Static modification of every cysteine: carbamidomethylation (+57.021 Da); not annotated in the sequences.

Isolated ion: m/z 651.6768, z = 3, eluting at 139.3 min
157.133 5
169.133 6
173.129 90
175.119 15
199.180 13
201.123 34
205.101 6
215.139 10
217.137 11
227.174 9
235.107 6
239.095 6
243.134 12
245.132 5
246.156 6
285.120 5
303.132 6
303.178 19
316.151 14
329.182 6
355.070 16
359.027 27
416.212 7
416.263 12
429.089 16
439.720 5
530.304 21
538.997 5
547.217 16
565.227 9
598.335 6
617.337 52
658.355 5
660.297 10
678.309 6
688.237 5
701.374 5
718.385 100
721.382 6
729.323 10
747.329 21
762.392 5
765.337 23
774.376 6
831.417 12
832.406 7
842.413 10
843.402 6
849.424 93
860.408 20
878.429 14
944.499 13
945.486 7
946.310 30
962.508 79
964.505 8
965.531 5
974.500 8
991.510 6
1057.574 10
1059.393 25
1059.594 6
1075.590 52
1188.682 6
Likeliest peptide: TVDFSNTIIIMTSNLGAR
Probability: 99%
Alternatives: none
Molecular formula: C84H141N23O28S
Backbone bonds with an ion: 13 of 17
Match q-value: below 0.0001
Taxon: Aquifex aeolicus
Order taken from the database: T1-V2, F4-T7
Interpreted peaks:
175.12,y1
246.16,y2
303.18,y3
416.26,y4
530.30,y5
617.34,y6
718.39,y7
849.42,y8
962.51,y9
1075.59,y10
1188.68,y11
201.12,b2
316.15,b3
765.34,b7
878.43,b8
991.51,b9
831.42,y8-H2O
832.41,y8-NH3
416.21,y8-H2O++
944.50,y9-H2O
945.49,y9-NH3
1057.57,y10-H2O
747.33,b7-H2O
860.41,b8-H2O
173.13,a2
199.18,int(II-CO)
215.14,int(TI)
217.14,int(IM-CO)
227.17,int(II)
235.11,int(FS)
245.13,int(IM)
285.12,int(SNT-H2O)
303.13,int(SNT)
329.18,int(NTI)

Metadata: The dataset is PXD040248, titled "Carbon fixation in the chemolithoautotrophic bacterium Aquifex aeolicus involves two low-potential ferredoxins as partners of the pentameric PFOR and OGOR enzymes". The material is from Aquifex aeolicus. Conditions of this sample: strain: VF5; material: cells; medium: SME mineral medium with H2/CO2 and thiosulfate; time: late exponential phase; extract: soluble fraction. Proteins were proteolysed with trypsin. Mass spectrometer Q Exactive, fragmentation HCD.